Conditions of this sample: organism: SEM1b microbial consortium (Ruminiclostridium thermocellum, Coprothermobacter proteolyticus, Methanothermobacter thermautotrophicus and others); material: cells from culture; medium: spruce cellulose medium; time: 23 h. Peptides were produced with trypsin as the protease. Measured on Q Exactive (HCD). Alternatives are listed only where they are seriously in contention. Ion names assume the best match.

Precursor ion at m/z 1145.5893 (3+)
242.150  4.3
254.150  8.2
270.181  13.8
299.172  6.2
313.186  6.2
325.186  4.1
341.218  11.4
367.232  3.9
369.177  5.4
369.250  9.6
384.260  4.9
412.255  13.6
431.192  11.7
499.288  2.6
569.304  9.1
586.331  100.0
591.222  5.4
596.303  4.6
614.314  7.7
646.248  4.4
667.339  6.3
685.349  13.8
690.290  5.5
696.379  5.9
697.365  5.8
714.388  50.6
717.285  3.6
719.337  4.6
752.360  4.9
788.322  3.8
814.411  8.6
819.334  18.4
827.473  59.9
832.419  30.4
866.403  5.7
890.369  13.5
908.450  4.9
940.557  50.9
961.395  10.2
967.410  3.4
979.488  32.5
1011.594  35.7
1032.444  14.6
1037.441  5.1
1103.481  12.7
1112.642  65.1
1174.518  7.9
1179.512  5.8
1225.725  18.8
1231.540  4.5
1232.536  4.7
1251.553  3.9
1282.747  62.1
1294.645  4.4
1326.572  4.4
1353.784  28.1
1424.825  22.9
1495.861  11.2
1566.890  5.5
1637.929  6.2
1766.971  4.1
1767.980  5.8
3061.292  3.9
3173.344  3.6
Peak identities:
| m/z | ion |
|---|---|
| 586.331 | y6 |
| 714.388 | y7 |
| 827.473 | y8 |
| 940.557 | y9 |
| 1011.594 | y10 |
| 1112.642 | y11 |
| 1225.725 | y12 |
| 1282.747 | y13 |
| 1353.784 | y14 |
| 1424.825 | y15 |
| 1495.861 | y16 |
| 1566.890 | y17 |
| 1637.929 | y18 |
| 1766.971 | y19 |
| 341.218 | b4 |
| 412.255 | b5 |
| 499.288 | b6 |
| 614.314 | b7 |
| 685.349 | b8 |
| 832.419 | b9 |
| 979.488 | b10 |
| 1294.645 | b13 |
| 569.304 | y6-NH3 |
| 696.379 | y7-H2O |
| 697.365 | y7-NH3 |
| 596.303 | b7-H2O |
| 667.339 | b8-H2O |
| 814.411 | b9-H2O |
| 384.260 | a5 |
| 242.150 | int(IQ) |
| 313.186 | int(AAGI) |
| 431.192 | int(PFAD) |
| 591.222 | int(PFADC[+57.0215]) |
| 690.290 | int(PFADC[+57.0215]V) |
| 1767.980 | y19 isotope |
Candidate sequences:
1) GAVLASDAFFPFADC[+57.0215]VEAAAAAGITAIIQPGGSIR (confidence 98%)
Modifications: carbamidomethylation on C15 | Calculated monoisotopic mass: 3433.7340 Da